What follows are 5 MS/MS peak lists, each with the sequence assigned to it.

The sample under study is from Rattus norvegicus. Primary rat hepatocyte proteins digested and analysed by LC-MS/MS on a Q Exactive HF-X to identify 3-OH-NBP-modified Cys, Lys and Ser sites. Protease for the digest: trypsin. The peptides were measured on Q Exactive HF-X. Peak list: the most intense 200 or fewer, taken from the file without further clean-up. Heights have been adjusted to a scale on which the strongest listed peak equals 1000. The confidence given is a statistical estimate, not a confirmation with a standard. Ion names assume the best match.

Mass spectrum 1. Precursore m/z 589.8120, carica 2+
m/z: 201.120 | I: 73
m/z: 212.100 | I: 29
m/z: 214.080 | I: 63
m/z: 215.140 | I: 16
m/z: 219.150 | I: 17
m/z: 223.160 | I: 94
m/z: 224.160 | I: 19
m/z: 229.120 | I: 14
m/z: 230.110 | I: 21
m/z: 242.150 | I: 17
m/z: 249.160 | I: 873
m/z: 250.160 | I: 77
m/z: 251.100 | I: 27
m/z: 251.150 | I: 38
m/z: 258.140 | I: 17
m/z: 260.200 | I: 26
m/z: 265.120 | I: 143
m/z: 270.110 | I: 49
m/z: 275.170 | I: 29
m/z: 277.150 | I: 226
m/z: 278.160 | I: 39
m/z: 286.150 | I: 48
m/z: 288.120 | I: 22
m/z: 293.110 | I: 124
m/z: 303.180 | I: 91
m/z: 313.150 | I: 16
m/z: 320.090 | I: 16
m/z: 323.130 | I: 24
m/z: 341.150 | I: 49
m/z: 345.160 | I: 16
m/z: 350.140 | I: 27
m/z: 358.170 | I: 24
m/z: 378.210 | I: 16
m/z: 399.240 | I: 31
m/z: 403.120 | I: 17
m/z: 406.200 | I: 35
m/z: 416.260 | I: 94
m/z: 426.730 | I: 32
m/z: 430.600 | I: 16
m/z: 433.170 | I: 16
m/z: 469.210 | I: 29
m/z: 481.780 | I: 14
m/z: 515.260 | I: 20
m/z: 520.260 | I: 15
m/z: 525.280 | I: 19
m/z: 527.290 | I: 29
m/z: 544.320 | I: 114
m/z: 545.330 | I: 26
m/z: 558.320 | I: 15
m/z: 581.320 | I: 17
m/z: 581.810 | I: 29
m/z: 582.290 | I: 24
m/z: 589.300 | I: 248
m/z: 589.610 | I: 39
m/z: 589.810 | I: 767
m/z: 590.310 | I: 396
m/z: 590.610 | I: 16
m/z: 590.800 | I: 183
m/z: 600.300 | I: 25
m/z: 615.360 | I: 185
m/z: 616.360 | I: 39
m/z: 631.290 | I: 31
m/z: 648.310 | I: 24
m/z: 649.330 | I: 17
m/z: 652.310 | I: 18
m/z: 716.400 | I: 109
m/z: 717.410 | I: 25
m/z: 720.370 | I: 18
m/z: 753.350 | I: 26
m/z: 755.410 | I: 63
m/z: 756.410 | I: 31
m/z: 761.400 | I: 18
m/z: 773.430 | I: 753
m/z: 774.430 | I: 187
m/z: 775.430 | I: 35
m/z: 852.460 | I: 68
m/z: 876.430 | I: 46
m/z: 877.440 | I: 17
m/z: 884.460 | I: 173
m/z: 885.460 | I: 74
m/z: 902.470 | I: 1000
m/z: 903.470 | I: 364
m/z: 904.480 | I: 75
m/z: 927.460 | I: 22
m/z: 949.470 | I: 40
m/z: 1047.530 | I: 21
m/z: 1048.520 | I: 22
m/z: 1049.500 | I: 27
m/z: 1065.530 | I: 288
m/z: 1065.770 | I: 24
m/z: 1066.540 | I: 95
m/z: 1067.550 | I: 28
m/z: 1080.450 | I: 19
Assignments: 303.18 y2; 416.26 y3; 544.32 y4; 615.36 y5; 716.40 y6; 773.43 y7; 902.47 y8; 1065.53 y9; 277.15 b2; 406.20 b3; 876.43 b8; 286.15 y2-NH3; 399.24 y3-NH3; 527.29 y4-NH3; 755.41 y7-H2O; 378.21 y7-H2O^2+; 884.46 y8-H2O; 1047.53 y9-H2O; 1048.52 y9-NH3; 249.16 a2; 589.81 precursor^2+; 242.15 int QI; 270.11 int EGT-H2O; 288.12 int EGT; 358.17 int GTAQ; 590.31 precursor^2+ isotope; 616.36 y5 isotope; 717.41 y6 isotope; 756.41 y7-H2O isotope; 774.43 y7 isotope; 775.43 y7 2nd isotope; 877.44 b8 isotope; 885.46 y8-H2O isotope; 903.47 y8 isotope; 904.48 y8 2nd isotope; 1066.54 y9 isotope; 1067.55 y9 2nd isotope
Peptide candidates: {"IYEGTAQIQR": 0.99}

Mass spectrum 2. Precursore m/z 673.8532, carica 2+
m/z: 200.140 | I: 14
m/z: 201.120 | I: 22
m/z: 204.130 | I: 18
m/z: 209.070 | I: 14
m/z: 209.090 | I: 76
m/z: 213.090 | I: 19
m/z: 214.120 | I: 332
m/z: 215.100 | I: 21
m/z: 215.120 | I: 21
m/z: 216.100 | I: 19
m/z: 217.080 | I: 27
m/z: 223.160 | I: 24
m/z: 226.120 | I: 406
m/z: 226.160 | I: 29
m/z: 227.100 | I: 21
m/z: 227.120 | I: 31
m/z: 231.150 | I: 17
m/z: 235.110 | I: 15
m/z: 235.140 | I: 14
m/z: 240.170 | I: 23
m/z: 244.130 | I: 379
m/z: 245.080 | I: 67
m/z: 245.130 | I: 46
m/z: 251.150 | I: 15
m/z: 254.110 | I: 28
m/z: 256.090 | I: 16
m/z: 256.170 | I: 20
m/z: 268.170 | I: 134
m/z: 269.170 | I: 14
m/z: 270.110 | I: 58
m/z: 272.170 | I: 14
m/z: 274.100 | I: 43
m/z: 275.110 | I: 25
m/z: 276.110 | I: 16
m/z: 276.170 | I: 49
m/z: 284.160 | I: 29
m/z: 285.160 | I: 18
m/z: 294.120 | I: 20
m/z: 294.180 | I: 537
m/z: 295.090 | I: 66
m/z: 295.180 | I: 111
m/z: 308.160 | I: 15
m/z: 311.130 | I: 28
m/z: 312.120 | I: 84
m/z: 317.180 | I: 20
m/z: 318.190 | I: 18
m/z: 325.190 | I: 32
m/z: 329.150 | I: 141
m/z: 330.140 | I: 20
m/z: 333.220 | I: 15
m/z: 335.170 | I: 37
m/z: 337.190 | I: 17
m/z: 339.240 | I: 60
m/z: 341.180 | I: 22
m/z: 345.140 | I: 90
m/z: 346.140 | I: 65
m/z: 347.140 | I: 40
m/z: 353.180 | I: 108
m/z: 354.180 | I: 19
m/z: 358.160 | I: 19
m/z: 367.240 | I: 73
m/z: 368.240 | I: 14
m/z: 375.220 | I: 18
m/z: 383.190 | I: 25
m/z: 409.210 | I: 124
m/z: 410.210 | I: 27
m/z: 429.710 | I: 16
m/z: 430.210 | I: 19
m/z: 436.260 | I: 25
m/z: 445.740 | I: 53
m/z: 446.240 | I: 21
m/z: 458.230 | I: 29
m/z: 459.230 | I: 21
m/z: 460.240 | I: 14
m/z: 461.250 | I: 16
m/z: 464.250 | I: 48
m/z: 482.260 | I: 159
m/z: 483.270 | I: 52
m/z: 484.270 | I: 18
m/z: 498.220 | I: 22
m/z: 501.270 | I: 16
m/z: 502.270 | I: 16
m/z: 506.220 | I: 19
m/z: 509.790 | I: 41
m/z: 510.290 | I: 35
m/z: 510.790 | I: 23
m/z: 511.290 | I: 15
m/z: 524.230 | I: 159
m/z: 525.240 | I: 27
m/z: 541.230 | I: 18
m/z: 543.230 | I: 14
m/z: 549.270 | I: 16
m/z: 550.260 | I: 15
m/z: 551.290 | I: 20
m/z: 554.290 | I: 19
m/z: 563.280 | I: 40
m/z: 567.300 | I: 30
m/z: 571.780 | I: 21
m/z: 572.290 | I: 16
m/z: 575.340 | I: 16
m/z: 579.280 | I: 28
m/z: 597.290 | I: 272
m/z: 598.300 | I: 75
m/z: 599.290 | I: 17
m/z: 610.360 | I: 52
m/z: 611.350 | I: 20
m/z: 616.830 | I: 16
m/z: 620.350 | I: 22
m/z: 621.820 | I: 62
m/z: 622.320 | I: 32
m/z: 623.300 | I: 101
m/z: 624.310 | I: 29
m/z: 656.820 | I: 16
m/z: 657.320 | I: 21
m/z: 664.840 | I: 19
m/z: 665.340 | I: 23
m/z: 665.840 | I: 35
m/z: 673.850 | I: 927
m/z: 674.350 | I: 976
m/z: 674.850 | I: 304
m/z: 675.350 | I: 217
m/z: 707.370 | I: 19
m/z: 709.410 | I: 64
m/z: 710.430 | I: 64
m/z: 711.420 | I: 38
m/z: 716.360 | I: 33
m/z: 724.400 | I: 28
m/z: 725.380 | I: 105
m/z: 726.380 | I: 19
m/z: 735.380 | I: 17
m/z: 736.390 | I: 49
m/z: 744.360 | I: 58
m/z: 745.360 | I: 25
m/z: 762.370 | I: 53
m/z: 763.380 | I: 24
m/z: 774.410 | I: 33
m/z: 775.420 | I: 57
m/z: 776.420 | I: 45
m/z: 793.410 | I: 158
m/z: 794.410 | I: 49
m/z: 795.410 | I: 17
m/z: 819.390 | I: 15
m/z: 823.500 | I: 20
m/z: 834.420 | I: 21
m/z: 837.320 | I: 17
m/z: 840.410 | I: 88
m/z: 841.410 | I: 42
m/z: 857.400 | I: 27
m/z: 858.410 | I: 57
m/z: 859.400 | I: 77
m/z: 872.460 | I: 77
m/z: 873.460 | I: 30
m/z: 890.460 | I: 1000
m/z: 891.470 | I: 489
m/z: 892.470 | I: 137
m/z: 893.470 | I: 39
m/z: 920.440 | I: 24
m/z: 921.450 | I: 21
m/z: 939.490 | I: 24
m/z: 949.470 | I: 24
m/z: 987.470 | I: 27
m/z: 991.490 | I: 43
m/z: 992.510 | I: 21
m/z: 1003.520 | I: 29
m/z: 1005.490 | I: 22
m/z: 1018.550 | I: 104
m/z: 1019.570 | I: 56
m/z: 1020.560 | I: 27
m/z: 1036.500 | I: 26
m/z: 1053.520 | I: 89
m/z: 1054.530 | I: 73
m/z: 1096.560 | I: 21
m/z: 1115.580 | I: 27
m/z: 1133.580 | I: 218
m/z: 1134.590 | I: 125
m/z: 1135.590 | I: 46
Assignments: 294.18 y2; 409.21 y3; 524.23 y4; 623.30 y5; 736.39 y6; 793.41 y7; 890.46 y8; 445.74 y8^2+; 1018.55 y9; 509.79 y9^2+; 1133.58 y10; 567.30 y10^2+; 616.83 y11^2+; 214.12 b2; 329.15 b3; 554.29 b5; 724.40 b7; 1053.52 b10; 276.17 y2-H2O; 506.22 y4-H2O; 872.46 y8-H2O; 501.27 y9-NH3^2+; 1115.58 y10-H2O; 311.13 b3-H2O; 312.12 b3-NH3; 707.37 b7-NH3; 1036.50 b10-NH3; 664.84 precursor-H2O^2+; 665.34 precursor-NH3^2+; 673.85 precursor^2+; 244.13 int DK; 341.18 int DKP; 482.26 int PGLVD; 597.29 int PGLVDD; 295.18 y2 isotope; 410.21 y3 isotope; 446.24 y8^2+ isotope; 510.29 y9^2+ isotope; 510.79 y9^2+ 2nd isotope; 511.29 y9^2+ 3rd isotope; 665.84 precursor-NH3^2+ isotope; 674.35 precursor^2+ isotope; 674.85 precursor^2+ 2nd isotope; 675.35 precursor^2+ 3rd isotope; 794.41 y7 isotope; 795.41 y7 2nd isotope; 873.46 y8-H2O isotope; 891.47 y8 isotope; 892.47 y8 2nd isotope; 893.47 y8 3rd isotope; 1054.53 b10 isotope; 1134.59 y10 isotope; 1135.59 y10 2nd isotope
Peptide candidates: {"NVDKPGLVDDFK": 0.99}

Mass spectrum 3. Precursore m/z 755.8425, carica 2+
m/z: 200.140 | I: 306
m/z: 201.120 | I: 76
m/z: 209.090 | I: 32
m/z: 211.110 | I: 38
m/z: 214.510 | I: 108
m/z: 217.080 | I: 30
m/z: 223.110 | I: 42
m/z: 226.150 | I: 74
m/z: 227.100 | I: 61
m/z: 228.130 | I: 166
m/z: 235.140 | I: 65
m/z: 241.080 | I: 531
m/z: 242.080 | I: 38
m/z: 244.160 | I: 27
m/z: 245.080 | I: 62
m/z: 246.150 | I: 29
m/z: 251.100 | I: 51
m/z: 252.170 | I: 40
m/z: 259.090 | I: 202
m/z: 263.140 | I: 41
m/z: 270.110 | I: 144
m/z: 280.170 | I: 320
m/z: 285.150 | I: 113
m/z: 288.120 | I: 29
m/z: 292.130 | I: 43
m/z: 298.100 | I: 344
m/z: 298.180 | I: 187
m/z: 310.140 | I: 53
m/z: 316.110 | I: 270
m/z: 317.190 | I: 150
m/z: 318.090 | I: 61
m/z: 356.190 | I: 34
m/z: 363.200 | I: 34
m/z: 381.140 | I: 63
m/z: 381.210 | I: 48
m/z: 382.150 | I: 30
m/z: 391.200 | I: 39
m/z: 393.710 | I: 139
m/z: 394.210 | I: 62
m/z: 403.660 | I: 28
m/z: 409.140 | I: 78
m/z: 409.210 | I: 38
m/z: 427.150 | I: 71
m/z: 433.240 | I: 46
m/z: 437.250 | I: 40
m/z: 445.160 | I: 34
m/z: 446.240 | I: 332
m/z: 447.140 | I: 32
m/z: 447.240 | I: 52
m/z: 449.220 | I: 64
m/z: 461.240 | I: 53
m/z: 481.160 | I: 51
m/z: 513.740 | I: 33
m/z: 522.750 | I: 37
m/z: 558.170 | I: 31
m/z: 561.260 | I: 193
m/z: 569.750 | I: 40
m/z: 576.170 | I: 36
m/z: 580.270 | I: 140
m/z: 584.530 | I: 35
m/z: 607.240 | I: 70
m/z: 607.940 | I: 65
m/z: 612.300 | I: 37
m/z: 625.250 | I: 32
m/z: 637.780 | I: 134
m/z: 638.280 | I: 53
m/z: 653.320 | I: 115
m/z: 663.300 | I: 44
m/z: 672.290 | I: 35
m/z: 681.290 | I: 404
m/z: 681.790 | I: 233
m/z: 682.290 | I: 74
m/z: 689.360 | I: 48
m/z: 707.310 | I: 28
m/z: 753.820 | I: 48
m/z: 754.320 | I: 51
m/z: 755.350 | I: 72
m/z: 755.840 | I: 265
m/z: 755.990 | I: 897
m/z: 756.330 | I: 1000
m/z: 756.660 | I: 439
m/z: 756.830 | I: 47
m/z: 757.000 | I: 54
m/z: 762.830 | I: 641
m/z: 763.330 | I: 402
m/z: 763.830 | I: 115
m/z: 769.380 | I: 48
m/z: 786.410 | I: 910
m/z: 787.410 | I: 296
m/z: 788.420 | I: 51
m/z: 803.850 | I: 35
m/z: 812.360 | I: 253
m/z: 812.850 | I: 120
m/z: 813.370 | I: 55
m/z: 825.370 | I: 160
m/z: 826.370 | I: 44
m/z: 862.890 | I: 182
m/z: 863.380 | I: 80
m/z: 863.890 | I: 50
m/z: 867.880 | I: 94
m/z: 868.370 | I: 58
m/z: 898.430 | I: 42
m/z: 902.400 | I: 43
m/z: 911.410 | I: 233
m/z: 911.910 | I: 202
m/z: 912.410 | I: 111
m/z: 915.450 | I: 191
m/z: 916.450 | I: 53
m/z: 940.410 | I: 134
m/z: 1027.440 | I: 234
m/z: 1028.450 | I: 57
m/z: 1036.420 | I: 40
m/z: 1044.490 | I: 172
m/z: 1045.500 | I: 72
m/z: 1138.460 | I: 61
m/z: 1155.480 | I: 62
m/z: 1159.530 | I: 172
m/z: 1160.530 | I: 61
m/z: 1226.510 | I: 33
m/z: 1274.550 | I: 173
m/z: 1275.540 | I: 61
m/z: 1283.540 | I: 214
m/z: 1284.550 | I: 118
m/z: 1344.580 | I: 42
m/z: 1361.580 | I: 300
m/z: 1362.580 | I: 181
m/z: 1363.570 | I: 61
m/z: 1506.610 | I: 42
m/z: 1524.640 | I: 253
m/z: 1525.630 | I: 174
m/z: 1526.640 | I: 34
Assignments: 437.25 y3; 653.32 y5; 825.37 y7; 940.41 y8; 1027.44 y9; 1155.48 y10; 1226.51 y11; 1283.54 y12; 228.13 b2; 285.15 b3; 356.19 b4; 1138.46 y10-NH3; 211.11 b2-NH3; 200.14 a2; 755.84 precursor^2+; 826.37 y7 isotope; 1028.45 y9 isotope; 1284.55 y12 isotope
Peptide candidates: {"NIGAQSN(+0.98)GDSEYVR": 0.90}

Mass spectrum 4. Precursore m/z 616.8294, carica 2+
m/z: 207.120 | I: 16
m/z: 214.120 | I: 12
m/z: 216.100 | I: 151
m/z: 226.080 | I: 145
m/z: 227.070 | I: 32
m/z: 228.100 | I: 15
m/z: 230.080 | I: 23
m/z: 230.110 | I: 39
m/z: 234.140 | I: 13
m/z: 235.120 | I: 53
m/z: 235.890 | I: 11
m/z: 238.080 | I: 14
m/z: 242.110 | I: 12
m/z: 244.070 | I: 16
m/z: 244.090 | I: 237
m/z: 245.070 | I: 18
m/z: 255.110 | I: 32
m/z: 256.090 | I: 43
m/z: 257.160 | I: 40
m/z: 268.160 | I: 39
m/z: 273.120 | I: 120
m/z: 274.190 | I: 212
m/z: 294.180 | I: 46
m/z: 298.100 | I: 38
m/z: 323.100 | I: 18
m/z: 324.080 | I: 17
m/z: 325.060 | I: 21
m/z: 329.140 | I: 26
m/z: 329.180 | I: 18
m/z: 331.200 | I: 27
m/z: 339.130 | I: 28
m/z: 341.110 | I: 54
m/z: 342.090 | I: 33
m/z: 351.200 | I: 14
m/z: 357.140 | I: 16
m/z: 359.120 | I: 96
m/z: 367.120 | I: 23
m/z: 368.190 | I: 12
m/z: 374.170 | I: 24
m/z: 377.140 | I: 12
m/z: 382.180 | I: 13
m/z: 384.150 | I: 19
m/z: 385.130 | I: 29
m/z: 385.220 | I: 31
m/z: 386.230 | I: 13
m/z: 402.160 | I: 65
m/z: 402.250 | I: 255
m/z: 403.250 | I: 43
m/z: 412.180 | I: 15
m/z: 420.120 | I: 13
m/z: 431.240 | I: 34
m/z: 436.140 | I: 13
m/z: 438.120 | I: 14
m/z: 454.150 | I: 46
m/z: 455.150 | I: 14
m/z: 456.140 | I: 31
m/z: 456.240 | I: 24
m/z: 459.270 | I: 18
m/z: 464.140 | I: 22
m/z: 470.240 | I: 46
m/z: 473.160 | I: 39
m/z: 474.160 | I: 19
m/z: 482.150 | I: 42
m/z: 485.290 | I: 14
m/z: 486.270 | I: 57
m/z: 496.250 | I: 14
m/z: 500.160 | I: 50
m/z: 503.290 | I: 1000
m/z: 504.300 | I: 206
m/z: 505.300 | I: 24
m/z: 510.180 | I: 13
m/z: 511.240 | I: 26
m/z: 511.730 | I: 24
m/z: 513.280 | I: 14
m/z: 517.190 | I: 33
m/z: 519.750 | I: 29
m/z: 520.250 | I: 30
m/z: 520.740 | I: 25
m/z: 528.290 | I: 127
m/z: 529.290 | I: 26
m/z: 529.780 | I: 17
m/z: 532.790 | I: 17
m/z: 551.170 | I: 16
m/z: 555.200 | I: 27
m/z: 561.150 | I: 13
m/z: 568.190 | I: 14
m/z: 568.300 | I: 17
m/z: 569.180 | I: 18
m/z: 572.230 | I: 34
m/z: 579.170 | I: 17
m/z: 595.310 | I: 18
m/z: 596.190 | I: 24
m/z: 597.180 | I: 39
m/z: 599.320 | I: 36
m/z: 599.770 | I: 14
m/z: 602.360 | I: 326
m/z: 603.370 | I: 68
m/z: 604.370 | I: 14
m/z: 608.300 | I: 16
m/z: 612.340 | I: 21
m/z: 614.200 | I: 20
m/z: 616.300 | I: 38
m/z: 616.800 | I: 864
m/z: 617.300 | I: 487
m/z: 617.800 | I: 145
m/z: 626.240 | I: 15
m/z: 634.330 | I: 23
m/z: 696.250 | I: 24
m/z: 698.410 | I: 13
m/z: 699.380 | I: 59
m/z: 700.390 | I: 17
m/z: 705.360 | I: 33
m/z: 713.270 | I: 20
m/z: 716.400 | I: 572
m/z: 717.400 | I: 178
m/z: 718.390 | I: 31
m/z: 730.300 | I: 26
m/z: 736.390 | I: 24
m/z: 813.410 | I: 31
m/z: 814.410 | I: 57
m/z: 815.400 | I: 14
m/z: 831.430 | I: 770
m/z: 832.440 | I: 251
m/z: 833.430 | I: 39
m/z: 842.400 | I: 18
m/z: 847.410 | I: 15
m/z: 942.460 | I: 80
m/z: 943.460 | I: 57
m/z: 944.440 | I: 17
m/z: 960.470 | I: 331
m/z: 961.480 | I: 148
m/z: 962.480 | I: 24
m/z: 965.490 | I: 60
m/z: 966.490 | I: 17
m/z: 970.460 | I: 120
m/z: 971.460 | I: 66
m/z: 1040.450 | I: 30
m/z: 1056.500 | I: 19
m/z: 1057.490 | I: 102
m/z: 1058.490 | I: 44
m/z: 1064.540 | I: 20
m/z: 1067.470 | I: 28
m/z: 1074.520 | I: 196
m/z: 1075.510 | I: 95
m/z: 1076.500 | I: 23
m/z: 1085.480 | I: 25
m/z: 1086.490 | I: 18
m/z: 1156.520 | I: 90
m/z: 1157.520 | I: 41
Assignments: 294.18 y2; 431.24 y3; 528.29 y4; 599.32 y5; 736.39 y6; 965.49 y8; 1064.54 y9; 532.79 y9^2+; 568.30 y10^2+; 268.16 b3; 634.33 b6; 705.36 b7; 470.24 b9^2+; 847.41 y7-NH3; 351.20 b4-H2O; 529.29 y4 isotope; 966.49 y8 isotope
Peptide candidates: {"PAVTQHAPHFK": 0.90}

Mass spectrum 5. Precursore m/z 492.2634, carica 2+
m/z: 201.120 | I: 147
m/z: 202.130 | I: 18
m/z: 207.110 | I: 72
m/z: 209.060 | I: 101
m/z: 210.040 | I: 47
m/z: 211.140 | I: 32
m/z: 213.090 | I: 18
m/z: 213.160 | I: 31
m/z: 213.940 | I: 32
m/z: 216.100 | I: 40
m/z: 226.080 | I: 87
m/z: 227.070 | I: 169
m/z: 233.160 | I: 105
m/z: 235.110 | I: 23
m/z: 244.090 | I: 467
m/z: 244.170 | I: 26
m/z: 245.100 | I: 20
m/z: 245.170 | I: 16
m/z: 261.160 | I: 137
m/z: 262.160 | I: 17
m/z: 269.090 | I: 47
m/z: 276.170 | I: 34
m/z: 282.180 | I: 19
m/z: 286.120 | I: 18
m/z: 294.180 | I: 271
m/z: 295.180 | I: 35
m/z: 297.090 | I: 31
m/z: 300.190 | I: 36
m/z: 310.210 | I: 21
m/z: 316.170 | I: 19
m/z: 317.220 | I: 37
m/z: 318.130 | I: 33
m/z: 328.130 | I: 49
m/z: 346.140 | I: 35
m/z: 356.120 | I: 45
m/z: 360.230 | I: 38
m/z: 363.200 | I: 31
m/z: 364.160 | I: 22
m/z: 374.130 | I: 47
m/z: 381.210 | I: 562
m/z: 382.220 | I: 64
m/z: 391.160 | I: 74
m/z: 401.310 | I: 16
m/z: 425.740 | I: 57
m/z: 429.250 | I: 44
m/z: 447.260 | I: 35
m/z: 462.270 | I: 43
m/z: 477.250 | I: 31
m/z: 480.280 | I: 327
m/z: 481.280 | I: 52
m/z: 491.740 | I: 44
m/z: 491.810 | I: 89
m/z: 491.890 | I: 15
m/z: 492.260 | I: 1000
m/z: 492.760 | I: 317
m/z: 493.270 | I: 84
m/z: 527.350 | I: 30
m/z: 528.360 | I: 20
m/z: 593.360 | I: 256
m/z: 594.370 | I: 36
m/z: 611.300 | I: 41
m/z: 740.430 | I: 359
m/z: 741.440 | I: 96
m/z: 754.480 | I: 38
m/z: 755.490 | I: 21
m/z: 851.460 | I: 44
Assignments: 294.18 y2; 381.21 y3; 480.28 y4; 593.36 y5; 740.43 y6; 244.09 b2; 391.16 b3; 276.17 y2-H2O; 363.20 y3-H2O; 462.27 y4-H2O; 851.46 y7-NH3; 425.74 y7-H2O^2+; 226.08 b2-H2O; 374.13 b3-NH3; 216.10 a2; 492.26 precursor^2+; 213.16 int LV; 261.16 int FL; 282.18 int LVS-H2O; 300.19 int LVS; 447.26 int FLVS; 295.18 y2 isotope; 481.28 y4 isotope; 492.76 precursor^2+ isotope; 741.44 y6 isotope
Peptide candidates: {"DQFLVSFK": 0.99}